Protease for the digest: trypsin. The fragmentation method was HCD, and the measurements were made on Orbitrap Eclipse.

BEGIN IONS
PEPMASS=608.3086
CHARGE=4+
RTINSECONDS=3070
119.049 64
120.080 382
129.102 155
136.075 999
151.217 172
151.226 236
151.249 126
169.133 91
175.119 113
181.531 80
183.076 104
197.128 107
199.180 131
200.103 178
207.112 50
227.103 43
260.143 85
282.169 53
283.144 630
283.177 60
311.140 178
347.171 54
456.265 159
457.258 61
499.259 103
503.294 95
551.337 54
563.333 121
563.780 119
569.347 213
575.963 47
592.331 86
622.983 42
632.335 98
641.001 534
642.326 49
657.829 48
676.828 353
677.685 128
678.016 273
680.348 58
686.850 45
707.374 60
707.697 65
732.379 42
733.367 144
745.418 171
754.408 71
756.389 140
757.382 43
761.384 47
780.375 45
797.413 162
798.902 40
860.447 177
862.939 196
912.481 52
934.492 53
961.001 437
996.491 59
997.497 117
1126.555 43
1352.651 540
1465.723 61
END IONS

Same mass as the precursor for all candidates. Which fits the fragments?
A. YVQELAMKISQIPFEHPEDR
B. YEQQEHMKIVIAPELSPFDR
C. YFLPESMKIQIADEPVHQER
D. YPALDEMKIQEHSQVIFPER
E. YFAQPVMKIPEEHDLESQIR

The answer is E, YFAQPVMKIPEEHDLESQIR. How many b and y ions does each candidate match? 2 for A, 3 for B, 5 for C, 2 for D and 21 for E.

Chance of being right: 99%
Interpreted peaks:
136.075: immonium Y
283.144: a2
1352.651: y11
641.001: y16+++
961.001: y16++
120.080: immonium F
676.828: y11++
569.347: int PVMKI
862.939: y14++
200.103: int AQ
311.140: b2
860.447: y7
745.418: y6
797.413: y13++
456.265: int PVMK
733.367: y12++
756.389: y19+++
563.780: y9++
997.497: y8
175.119: y1
197.128: int PV
499.259: y8++
632.335: y5
503.294: y4
169.133: int PV-CO
260.143: int MK
1465.723: y12
707.374: y18+++
347.171: int FAQ
912.481: y15++
227.103: int PE
1126.555: y9